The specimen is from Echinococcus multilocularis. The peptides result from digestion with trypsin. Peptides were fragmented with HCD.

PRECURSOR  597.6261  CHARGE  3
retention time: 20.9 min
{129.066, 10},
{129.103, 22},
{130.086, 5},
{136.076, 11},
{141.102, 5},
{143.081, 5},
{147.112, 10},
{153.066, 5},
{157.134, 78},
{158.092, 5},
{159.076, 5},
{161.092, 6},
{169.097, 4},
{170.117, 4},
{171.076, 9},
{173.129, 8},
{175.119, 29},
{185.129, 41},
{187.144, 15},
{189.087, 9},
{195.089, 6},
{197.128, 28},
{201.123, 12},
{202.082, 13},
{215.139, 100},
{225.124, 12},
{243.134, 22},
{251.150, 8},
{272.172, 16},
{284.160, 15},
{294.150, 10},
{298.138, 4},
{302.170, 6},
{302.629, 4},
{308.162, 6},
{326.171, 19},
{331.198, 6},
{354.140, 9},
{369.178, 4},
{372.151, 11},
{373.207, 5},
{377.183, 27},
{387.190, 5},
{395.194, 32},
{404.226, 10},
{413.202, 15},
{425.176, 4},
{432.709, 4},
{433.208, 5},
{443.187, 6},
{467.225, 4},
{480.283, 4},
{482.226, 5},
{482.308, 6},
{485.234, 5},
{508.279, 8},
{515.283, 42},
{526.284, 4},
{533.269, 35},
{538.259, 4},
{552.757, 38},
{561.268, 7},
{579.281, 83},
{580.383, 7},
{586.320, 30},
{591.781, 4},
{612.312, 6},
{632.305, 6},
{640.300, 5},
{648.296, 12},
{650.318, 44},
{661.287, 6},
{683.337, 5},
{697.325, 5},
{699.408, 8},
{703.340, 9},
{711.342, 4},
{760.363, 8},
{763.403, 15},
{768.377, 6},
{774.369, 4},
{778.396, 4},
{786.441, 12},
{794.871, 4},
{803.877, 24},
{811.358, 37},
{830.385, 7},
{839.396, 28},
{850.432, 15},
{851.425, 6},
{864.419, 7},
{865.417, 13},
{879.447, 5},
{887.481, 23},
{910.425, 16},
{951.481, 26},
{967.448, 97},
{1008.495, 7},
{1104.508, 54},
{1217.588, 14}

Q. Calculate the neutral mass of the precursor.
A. Neutral mass = 3 × (m/z − 1.00728) = 1789.856 Da.

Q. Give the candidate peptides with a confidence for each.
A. IASNSTLHGVYDEQTR
Est. probability: 99%

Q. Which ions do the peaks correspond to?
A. 136.076 [imm(Y)] | 157.134 [a(2)+] | 158.092 [y(1)-NH3+] | 175.119 [y(1)+] | 185.129 [b(2)+] | 284.160 [int STL-H2O] | 302.170 [int STL] | 369.178 [b(4)-NH3+] | 404.226 [y(3)+] | 533.269 [y(4)+] | 552.757 [y(9)++] | 648.296 [y(5)+] | 703.340 [y(12)++] | 760.363 [y(13)++] | 794.871 [y(14)-H2O++] | 803.877 [y(14)++] | 811.358 [y(6)+] | 830.385 [y(15)-H2O++] | 839.396 [y(15)++] | 864.419 [b(9)-NH3+] | 910.425 [y(7)+] | 967.448 [y(8)+] | 1104.508 [y(9)+] | 1217.588 [y(10)+]